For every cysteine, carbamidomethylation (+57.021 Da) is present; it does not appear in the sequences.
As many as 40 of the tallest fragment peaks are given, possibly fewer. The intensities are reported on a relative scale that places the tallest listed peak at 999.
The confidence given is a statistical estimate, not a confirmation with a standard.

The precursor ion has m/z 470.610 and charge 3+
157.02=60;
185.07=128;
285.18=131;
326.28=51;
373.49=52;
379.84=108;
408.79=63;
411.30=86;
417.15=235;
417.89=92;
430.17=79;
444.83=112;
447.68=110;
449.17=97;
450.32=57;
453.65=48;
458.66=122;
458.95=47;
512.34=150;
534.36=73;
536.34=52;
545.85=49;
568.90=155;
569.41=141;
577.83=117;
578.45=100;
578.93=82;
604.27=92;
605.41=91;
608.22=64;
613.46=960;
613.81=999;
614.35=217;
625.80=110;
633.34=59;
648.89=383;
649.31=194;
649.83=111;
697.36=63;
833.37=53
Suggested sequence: LAASIAFKEGFKK
Confidence: probable, 90%
Next best: nothing close
Modifications: none
Theoretical neutral mass: 1408.8078 Da
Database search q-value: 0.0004
Organism: Escherichia coli
Neutral mass: 1408.808 Da
Fragment matches:
613.81: y11^2
648.89: y12^2
185.07: b2
577.83: y10^2
534.36: y9^2
608.22: y5
157.02: a2

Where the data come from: The sample originates from Escherichia coli. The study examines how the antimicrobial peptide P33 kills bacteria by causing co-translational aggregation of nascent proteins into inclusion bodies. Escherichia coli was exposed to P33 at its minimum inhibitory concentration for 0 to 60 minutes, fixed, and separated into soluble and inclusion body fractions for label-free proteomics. Sample details: material: cells. Peptides were generated by digestion with trypsin. What were the spectra measured on? LTQ Orbitrap Elite. Fragment tolerance: 0.5 m/z.